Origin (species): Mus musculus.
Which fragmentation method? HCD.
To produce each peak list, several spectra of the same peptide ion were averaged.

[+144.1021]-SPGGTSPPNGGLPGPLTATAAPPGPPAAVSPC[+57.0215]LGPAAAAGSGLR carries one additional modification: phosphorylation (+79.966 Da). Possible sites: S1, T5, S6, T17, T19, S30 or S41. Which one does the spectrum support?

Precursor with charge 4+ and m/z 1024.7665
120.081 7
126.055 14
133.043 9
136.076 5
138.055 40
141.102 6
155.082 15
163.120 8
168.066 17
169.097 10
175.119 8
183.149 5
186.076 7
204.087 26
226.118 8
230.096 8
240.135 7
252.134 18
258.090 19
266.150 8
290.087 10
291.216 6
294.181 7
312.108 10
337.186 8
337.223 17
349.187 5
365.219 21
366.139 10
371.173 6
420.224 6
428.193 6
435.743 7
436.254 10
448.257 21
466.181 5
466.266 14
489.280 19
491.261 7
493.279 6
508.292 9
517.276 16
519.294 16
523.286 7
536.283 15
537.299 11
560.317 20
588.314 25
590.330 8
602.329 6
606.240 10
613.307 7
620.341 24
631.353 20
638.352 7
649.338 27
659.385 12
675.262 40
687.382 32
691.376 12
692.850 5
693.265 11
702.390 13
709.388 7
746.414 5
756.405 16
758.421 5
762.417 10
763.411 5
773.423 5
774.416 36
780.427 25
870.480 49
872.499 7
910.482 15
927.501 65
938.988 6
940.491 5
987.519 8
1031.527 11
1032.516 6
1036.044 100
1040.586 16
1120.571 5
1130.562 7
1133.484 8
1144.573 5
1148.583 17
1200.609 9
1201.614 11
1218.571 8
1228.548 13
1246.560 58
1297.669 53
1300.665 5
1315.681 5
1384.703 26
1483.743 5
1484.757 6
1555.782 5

Localized to S1: [+144.1021]-S[+79.9663]PGGTSPPNGGLPGPLTATAAPPGPPAAVSPC[+57.0215]LGPAAAAGSGLR. S1 accounts for b1 at 312.108 and b3 at 466.181, which T5 cannot do. Ion(s) b1 at 312.108 and b3 at 466.181: match for S1, no match for S6. What is seen for b1 at 312.108, b11 at 1133.484 and b12 at 1246.560 fits S1 and does not fit T17.

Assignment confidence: fairly high
Assigned peaks: 133.043 (imm. C(cam)) | 141.102 (AP-28 internal) | 155.082 (PG internal) | 169.097 (AP internal) | 175.119 (y1) | 226.118 (GPA internal) | 230.096 (PC[+57.0215]-28 internal) | 240.135 (AAP internal) | 252.134 (PGP internal) | 258.090 (PC[+57.0215] internal) | 266.150 (APP internal) | 312.108 (b1) | 337.186 (AAPP internal) | 349.187 (PPGP internal) | 365.219 (LPGP internal) | 371.173 (PC[+57.0215]L internal) | 420.224 (PGPPA internal) | 428.193 (PC[+57.0215]LG internal) | 435.743 (y10(2+)) | 436.254 (PPAAV internal) | 466.181 (b3) | 466.266 (PGPLT internal) | 489.280 (y5) | 491.261 (PGPPAA internal) | 517.276 (PPGPPA internal) | 523.286 (PPAAVS internal) | 536.283 (PPNGGL internal) | 537.299 (PGPLTA internal) | 560.317 (y6) | 606.240 (b5-18) | 613.307 (b6-98) | 631.353 (y7) | 649.338 (y14(2+)) | 692.850 (y15(2+)) | 693.265 (b6-18) | 702.390 (y8) | 756.405 (y9-17) | 773.423 (y9) | 870.480 (y10) | 910.482 (y20(2+)) | 927.501 (y11) | 938.988 (y21(2+)) | 987.519 (y22(2+)) | 1036.044 (y23(2+)) | 1040.586 (y12) | 1133.484 (b11) | 1148.583 (b12-98) | 1200.609 (y13) | 1201.614 (y13 iso1) | 1218.571 (a12) | 1228.548 (b12-18) | 1246.560 (b12) | 1297.669 (y14) | 1384.703 (y15)